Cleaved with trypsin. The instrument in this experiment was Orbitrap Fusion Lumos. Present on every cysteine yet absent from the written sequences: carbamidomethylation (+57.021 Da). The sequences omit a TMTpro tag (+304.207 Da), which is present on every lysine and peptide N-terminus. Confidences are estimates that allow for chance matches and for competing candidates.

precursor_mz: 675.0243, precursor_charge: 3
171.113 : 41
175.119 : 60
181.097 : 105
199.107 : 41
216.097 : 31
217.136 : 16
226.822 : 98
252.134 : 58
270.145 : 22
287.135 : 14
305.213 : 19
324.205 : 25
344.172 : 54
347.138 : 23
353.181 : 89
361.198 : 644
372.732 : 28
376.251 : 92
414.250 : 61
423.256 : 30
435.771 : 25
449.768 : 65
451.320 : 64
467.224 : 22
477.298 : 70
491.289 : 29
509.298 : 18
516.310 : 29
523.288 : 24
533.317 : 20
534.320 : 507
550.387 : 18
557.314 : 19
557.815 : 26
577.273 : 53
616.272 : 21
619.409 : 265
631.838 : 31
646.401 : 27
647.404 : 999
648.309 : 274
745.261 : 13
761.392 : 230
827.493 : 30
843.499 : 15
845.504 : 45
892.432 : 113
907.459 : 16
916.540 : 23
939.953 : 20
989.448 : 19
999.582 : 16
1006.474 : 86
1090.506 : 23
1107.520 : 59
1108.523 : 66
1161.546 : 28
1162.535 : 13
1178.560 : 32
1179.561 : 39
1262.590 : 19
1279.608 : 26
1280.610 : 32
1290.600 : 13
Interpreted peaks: 171.113 internal GL; 175.119 y1; 181.097 internal PT-H2O; 199.107 internal PT; 216.097 internal TN; 252.134 internal PTA-H2O; 270.145 internal PTA; 287.135 internal ATN; 305.213 intact tag; 344.172 y2-NH3; 347.138 internal TNM; 361.198 y2; 376.251 b1; 477.298 b2; 516.310 b3-H2O; 534.320 b3; 577.273 y4; 616.272 internal PTATNM; 619.409 a4; 647.404 b4; 648.309 y5; 761.392 y6; 827.493 b6-H2O; 845.504 b6; 892.432 y7; 916.540 b7; 989.448 y8-NH3; 999.582 b8-H2O; 1006.474 y8; 1090.506 y9-NH3; 1107.520 y9; 1108.523 y9 isotope; 1178.560 y10; 1179.561 y10 isotope; 1262.590 y11-NH3; 1279.608 y11; 1280.610 y11 isotope
Proposed peptide: ATGLPTATNMIATDWR - 0.99
Elemental formula: C82[13C]7H144N22[15N]2O27S
Matched intensity: 83%
Bonds covered: 14 of 15